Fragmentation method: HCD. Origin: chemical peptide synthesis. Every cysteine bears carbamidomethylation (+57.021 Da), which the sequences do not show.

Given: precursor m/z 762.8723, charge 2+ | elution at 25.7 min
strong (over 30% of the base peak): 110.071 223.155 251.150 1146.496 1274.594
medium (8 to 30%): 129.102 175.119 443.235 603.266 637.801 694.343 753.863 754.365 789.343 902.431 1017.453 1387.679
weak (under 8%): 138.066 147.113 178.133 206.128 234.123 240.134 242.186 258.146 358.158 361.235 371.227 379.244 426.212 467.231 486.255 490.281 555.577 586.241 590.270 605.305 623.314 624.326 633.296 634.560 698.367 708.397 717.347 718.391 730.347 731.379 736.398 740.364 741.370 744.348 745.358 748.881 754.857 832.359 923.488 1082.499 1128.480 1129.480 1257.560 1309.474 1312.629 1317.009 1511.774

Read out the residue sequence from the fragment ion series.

With m/z 762.8723 and charge 2+, the precursor has a neutral mass of 1523.730 Da.

Start at 19.018 (water plus a proton) and follow the y series from the C-terminus:
y1 175.119: +156.101 = R
y? 443.235: +268.116 = a gap, perhaps H + M
y? 603.266: +160.031 = C(+57.02)
y? 789.343: +186.077 = W
y? 902.431: +113.088 = L/I
y? 1017.453: +115.022 = D
y? 1146.496: +129.043 = E
y? 1274.594: +128.098 = K
y? 1387.679: +113.085 = L/I
Delta mass, final y ion to intact peptide (MH+): 137.06 = H

b ions in order from the N-terminus, measured from a proton (1.007):
b2 251.150: +250.143 = a gap, perhaps H + L/I
b3 379.244: +128.094 = K
b5 623.314: +244.070 = a gap, perhaps D + E, or M(+15.99) + P
b6 736.398: +113.084 = L/I
b8 1082.499: +346.101 = a gap, perhaps C(+57.02) + W

These singly charged ions give only part of the sequence: HLKEDLWC<gap 268.116>R. L stands for leucine or isoleucine, which have the same mass.

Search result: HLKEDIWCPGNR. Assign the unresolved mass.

Gap 268.116 -> PGN (268.117)
The whole peptide comes to 1523.730 Da, against 1523.730 measured.

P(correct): 99%
Fragment ions: 110.07 is immonium H; 175.12 is y(1); 223.16 is a(2); 240.13 is int KE-H2O; 242.19 is int LK; 251.15 is b(2); 258.15 is int KE; 358.16 is int EDI; 361.24 is b(3)-H2O; 371.23 is int LKE; 379.24 is b(3); 426.21 is y(4)-NH3; 443.24 is y(4); 486.26 is int LKED; 490.28 is b(4)-H2O; 586.24 is y(5)-NH3; 603.27 is y(5); 605.31 is b(5)-H2O; 623.31 is b(5); 637.80 is y(10)(2+); 694.34 is y(11)(2+); 718.39 is b(6)-H2O; 736.40 is b(6); 753.86 is prec-H2O(2+); 754.37 is prec-NH3(2+); 789.34 is y(6); 902.43 is y(7); 1017.45 is y(8); 1082.50 is b(8); 1128.48 is y(9)-H2O; 1129.48 is y(9)-NH3; 1146.50 is y(9); 1257.56 is y(10)-NH3; 1274.59 is y(10); 1387.68 is y(11)